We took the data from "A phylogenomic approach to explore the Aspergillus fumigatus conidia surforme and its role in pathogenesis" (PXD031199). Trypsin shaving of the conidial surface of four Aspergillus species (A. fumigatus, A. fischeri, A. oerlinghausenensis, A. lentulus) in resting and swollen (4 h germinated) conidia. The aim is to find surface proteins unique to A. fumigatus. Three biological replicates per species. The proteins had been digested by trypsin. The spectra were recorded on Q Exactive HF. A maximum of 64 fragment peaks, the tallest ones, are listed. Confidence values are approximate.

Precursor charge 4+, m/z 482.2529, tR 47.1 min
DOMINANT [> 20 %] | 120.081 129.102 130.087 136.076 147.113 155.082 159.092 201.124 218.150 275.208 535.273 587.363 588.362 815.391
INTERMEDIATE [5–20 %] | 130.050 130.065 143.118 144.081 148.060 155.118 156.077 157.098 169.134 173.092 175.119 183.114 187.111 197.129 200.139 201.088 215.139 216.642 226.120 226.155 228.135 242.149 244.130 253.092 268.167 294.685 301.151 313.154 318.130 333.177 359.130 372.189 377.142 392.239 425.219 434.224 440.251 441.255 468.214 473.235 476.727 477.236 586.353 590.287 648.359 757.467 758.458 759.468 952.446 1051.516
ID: KGDATNLDHVQVLTTDAK (prob. 99%)
Calculated mass: 1924.9854 Da
Mass error: -1.5 ppm
Bonds covered: 13 of 17
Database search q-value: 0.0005
Source protein: Extracellular matrix protein, putative (AFUA_8G05410, Q4WC79)
Location: 56-73
Order not shown by the fragments: K1-D3, N6-D8
Fragment ions: 147.11 -> y1 | 218.15 -> y2 | 333.18 -> y3 | 434.22 -> y4 | 535.27 -> y5 | 648.36 -> y6 | 301.15 -> b3 | 372.19 -> b4 | 473.24 -> b5 | 815.39 -> b8 | 952.45 -> b9 | 476.73 -> b9^2 | 1051.52 -> b10 | 590.29 -> b11^2 | 129.10 -> y1-H2O | 130.09 -> y1-NH3 | 200.14 -> y2-H2O | 201.12 -> y2-NH3 | 468.21 -> b9-NH3^2 | 318.13 -> TTD internal